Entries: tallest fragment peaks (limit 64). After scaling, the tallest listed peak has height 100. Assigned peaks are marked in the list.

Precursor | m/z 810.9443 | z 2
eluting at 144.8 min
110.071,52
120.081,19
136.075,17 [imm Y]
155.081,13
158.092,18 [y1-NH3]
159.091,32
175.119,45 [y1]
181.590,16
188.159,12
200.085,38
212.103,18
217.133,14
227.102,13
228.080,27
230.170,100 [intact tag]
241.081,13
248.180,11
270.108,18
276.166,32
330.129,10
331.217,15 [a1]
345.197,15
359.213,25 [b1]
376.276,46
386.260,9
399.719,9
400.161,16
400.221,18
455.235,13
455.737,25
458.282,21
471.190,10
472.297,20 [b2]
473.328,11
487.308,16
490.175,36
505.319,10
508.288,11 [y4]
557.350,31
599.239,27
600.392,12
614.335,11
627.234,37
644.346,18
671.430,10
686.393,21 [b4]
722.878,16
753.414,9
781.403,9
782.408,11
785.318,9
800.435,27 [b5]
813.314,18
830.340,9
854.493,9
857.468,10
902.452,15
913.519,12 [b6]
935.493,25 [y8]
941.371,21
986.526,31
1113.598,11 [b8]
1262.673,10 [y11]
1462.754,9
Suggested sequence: (tmt)-ELVN(deam)NLAEIYGR, probability 98%
Mods: a TMT 6/10/11-plex tag on the N-terminus and deamidation on N4 | Error: +1.2 ppm | Share of listed intensity explained: 28% | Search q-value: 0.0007 | Order not shown by the fragments: V3-N4, A7-E8, I9-G11

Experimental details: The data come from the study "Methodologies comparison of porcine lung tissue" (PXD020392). The sample analysed here came from Sus scrofa domesticus. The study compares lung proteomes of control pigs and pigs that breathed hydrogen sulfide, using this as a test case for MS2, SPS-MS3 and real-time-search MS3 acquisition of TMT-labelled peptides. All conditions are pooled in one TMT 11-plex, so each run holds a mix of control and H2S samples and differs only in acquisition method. Recorded for this sample: material: lung tissue; tmt mix: control and hydrogen sulfide inhalation lung samples; fraction: fraction 4. The digestion used trypsin. Note that the data were acquired on Orbitrap Fusion Lumos with HCD fragmentation.